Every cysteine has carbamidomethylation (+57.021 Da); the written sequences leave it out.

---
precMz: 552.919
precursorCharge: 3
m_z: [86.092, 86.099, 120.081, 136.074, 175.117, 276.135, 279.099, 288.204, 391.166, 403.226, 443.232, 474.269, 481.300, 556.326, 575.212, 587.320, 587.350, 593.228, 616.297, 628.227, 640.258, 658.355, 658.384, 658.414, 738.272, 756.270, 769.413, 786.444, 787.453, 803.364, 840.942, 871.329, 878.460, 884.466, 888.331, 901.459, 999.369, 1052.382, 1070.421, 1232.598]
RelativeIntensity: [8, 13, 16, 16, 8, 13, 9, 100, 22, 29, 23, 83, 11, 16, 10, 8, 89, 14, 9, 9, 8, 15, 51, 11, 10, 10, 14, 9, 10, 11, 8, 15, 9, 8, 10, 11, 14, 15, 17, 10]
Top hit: AGFDSDYDQALADIR - 99%
Molecular formula: C71H105N19O27; Calculated mass: 1655.7427 Da; Matched intensity: 75%; Cleavages seen: 11 of 14; Protein: DNA mismatch repair protein Msh6 (MSH6, P52701); Protein's organism: Homo sapiens; Order not shown by the fragments: A1-F3, S5-D6
Explained peaks: 86.099 = immonium L/I | 120.081 = immonium F | 136.074 = immonium Y | 175.117 = y1 | 276.135 = b3 | 279.099 = internal DY | 288.204 = y2 | 391.166 = b4 | 403.226 = y3 | 474.269 = y4 | 575.212 = b6-H2O | 587.350 = y5 | 593.228 = b6 | 658.384 = y6 | 738.272 = b7-H2O | 756.270 = b7 | 769.413 = y7-NH3 | 786.444 = y7 | 787.453 = y7 M+1 | 901.459 = y8 | 999.369 = b9 | 1052.382 = b10-H2O | 1070.421 = b10

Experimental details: Organism(s): Homo sapiens. Experimental condition: strain: induced pluripotent stem cell line 606A1, passage 46; material: cell lysate. Proteolysis was carried out with trypsin. Note that the instrument was TripleTOF 5600.